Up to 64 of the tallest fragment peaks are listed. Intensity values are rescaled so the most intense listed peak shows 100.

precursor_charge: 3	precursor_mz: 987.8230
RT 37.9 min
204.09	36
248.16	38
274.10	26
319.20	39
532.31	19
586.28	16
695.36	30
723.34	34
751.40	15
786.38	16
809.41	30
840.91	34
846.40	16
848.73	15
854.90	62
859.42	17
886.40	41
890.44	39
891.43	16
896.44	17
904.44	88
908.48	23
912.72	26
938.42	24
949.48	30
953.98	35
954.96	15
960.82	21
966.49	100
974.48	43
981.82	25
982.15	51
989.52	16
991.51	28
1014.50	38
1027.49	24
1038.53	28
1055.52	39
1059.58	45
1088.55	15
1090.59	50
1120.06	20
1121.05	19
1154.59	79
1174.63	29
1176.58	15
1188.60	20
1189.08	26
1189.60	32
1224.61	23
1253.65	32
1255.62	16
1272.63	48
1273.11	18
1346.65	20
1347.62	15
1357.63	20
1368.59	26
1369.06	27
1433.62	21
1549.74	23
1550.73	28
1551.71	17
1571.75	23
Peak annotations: 248.16 [y2], 319.20 [y3], 532.31 [y6], 809.41 [y8], 908.48 [y9], 1055.52 [y10], 1154.59 [y11], 1253.65 [y12], 974.48 [y19++], 1038.53 [y20++], 1120.06 [y21++], 1188.60 [y22++], 949.48 [y27+++], 274.10 [b3], 586.28 [b6], 723.34 [b7], 886.40 [b8], 1014.50 [b9], 1571.75 [b15], 786.38 [b15++], 854.90 [b16++], 904.44 [b17++], 953.98 [b18++], 1027.49 [b19++], 991.51 [y10-CH4SO], 1090.59 [y11-CH4SO], 846.40 [b16-NH3++], 966.49 [prec-CH4SO+++], 981.82 [prec-H2O+++], 982.15 [prec-NH3+++]
Top hit: DGTIQAHYKPTSGSQHVVM(+15.99)VNYGGVATK
Confidence: 99%
Calculated monoisotopic mass: 2960.4451 Da
Share of listed intensity explained: 58%
Bonds covered: 15 of 27
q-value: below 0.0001
Measured neutral mass: 2960.447 Da

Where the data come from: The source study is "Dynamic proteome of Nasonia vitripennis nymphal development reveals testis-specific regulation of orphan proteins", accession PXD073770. Sample origin: Nasonia vitripennis. The protease used was trypsin. MS/MS acquired on Q Exactive HF.